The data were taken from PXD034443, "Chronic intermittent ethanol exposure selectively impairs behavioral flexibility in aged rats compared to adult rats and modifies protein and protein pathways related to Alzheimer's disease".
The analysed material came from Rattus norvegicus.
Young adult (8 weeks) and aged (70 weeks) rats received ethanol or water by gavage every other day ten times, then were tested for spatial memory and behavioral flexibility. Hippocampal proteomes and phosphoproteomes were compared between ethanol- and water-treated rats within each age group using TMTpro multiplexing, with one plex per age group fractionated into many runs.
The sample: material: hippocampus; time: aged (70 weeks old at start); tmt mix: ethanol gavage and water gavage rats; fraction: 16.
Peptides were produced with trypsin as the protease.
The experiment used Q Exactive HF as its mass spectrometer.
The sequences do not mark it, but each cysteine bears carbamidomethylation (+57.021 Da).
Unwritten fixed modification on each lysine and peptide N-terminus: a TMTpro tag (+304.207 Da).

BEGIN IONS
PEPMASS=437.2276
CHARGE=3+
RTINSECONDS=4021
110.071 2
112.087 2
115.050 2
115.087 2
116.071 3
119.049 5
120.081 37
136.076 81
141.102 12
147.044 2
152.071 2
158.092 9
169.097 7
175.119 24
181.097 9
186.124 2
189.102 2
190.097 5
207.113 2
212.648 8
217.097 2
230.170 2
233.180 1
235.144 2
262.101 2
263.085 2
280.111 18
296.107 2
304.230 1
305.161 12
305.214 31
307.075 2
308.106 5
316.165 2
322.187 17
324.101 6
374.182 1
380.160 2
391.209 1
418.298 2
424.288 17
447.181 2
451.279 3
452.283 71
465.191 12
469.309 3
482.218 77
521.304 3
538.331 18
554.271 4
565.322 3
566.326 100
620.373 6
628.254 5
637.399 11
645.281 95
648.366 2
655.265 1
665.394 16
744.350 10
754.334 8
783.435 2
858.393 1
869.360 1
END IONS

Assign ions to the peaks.
175.12 = y1 | 322.19 = y2 | 482.22 = y3 | 645.28 = y4 | 744.35 = y5 | 858.39 = y6 | 452.28 = b1 | 566.33 = b2 | 665.39 = b3 | 158.09 = y1-NH3 | 305.16 = y2-NH3 | 465.19 = y3-NH3 | 628.25 = y4-NH3 | 648.37 = b3-NH3 | 424.29 = a1 | 538.33 = a2 | 637.40 = a3 | 280.11 = int. CF-CO | 296.11 = int. YC-CO | 308.11 = int. CF | 324.10 = int. YC | 112.09 = Imm-R-NH3 | 120.08 = Imm-F | 136.08 = Imm-Y | 305.21 = intact tag

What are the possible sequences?
FNVYCFR (prob. 0.99)

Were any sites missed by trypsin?
Missed sites: 0.